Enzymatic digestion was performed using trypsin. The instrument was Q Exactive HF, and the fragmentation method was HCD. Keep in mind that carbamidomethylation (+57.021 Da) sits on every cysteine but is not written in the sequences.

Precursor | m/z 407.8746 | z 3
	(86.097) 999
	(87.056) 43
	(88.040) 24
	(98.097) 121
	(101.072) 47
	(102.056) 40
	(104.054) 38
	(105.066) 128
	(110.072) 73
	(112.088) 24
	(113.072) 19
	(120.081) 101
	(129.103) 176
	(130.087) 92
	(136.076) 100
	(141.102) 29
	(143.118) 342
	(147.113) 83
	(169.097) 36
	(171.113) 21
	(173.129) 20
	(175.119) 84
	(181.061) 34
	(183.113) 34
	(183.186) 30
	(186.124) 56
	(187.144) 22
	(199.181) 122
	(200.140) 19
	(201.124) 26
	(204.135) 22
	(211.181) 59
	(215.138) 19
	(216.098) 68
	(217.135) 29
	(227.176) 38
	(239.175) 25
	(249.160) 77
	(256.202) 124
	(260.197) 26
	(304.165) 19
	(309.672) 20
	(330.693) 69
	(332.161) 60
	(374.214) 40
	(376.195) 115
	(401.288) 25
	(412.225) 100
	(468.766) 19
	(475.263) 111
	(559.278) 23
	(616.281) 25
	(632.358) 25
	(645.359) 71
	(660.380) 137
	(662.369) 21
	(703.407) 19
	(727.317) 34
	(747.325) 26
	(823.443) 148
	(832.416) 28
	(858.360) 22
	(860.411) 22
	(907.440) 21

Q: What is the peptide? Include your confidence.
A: SQVNMRDMLK (99%)

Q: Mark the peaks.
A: 86.097 [immonium L/I] | 129.103 [y1-H2O] | 130.087 [y1-NH3] | 147.113 [y1] | 216.098 [b2] | 101.072 [immonium Q] | 87.056 [immonium N] | 374.214 [y3-NH3] | 104.054 [immonium M] | 260.197 [y2] | 112.088 [immonium R-NH3] | 88.040 [immonium D] | 559.278 [y9-NH3++] | 907.440 [y7] | 662.369 [y5]

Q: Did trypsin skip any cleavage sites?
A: The missed-cleavage count is 1, with no cut after R6.

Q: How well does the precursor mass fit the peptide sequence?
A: Expected m/z 407.8741; deviation +1.2 ppm.